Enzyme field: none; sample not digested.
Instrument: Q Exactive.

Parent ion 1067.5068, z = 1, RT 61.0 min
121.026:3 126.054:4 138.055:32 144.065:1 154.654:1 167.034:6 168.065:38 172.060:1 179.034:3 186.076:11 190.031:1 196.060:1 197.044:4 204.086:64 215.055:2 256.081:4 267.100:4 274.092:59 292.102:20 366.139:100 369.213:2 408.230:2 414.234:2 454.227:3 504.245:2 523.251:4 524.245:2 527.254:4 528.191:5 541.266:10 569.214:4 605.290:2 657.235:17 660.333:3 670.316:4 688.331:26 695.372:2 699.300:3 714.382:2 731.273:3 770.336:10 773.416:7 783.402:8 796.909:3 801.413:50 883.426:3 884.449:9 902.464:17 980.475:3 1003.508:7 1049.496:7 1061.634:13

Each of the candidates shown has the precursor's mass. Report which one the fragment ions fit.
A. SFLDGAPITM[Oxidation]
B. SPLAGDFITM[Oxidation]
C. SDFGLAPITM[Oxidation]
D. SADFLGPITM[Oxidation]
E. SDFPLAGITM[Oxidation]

The answer is SPLAGDFITM[Oxidation], option B.

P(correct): 0.99
Fragment annotation: 267.100 -> y2+, 369.213 -> b4+, 408.230 -> b5-H2O+, 454.227 -> PLAGD internal, 523.251 -> b6-H2O+, 527.254 -> y4+, 541.266 -> b6+, 660.333 -> a7+, 670.316 -> b7-H2O+, 688.331 -> b7+, 699.300 -> y6+, 770.336 -> y7+, 773.416 -> a8+, 783.402 -> b8-H2O+, 801.413 -> b8+, 883.426 -> y8+, 884.449 -> b9-H2O+, 902.464 -> b9+, 980.475 -> y9+, 1003.508 -> parent-CH4SO+, 1049.496 -> parent-H2O+